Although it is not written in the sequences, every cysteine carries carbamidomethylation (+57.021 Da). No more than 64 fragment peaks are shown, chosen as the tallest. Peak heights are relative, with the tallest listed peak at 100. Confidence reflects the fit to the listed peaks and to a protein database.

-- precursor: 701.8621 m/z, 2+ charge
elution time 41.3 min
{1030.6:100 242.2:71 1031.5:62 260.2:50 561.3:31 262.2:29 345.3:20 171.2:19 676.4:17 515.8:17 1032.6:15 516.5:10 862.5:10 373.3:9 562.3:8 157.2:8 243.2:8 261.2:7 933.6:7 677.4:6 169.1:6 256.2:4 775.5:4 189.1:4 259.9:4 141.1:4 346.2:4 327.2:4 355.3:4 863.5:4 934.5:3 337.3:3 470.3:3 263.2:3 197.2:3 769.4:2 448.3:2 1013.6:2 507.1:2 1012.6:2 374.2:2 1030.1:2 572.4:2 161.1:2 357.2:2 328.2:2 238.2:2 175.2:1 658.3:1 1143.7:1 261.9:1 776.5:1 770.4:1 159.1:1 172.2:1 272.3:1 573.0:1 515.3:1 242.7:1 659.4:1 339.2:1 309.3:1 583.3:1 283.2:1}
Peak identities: y1+ +R (175.2), y2+ +S (262.2), y4+ +AD (448.3), y5+ +L (561.3), y6+ +N[Deamidated] (676.4), y7+ +V (775.5), y8+ +S (862.5), y9+ +A (933.6), y10+ +P (1030.6), y10++ (515.8), b2+ +TS (189.1), b3+ +A (260.2), b4+ +I (373.3), b5+ +P (470.3), y1-H2O+ (157.2), y10-H2O+ (1012.6), y10-NH3+ (1013.6), b2-H2O+ (171.2), b3-H2O+ (242.2), b4-H2O+ (355.3), a4+ (345.3), b4+ isotope (374.2), y5+ isotope (562.3), y6+ isotope (677.4), y7+ isotope (776.5), y8+ isotope (863.5), y9+ isotope (934.5), y10+ isotope (1031.5)
Putative peptide: TSAIPASVN[Deamidated]LADSR
Match probability: 98%
Error: -0.2 ppm
From protein: Serine/arginine repetitive matrix protein 2 (Srrm2, Q8BTI8)
Position in protein: 2199-2212
Species: Mus musculus
Precursor neutral mass: 1401.710 Da

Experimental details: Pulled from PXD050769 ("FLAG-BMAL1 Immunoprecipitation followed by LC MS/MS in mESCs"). The biological material was derived from Mus musculus. The study maps the nuclear interactome of the circadian transcription factor BMAL1 in mouse embryonic stem cells. Anti-FLAG immunoprecipitations from nuclear extracts of FLAG-BMAL1 expressing cells are compared with control immunoprecipitations from parental JM8 cells, in duplicate. Digestion: trypsin. Tandem mass spectra were obtained on LTQ Orbitrap by means of HCD fragmentation. Expect fragment mass errors of up to 0.5 m/z.